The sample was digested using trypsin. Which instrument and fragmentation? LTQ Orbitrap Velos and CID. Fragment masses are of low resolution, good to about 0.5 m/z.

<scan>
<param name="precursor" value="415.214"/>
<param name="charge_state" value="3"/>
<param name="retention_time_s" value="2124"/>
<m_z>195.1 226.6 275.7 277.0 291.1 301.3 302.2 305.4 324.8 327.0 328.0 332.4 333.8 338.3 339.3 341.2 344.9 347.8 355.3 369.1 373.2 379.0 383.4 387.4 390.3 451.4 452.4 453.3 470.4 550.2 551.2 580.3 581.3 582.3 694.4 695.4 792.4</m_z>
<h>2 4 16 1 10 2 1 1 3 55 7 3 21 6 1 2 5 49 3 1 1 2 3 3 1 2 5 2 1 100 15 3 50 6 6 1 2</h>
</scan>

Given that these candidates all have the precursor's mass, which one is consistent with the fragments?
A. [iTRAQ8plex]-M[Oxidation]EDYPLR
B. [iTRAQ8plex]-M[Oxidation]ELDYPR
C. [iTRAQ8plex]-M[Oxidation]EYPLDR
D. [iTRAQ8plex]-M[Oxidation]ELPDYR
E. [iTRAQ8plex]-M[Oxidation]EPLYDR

The answer is D.

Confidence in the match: confident
Labelled peaks:
* 338.3 = y2
* 550.2 = y4
* 275.7 = y4 2+
* 332.4 = y5 2+
* 792.4 = y6
* 452.4 = b1
* 581.3 = b2
* 291.1 = b2 2+
* 694.4 = b3
* 347.8 = b3 2+
* 551.2 = y4 isotope
* 582.3 = b2 isotope
* 695.4 = b3 isotope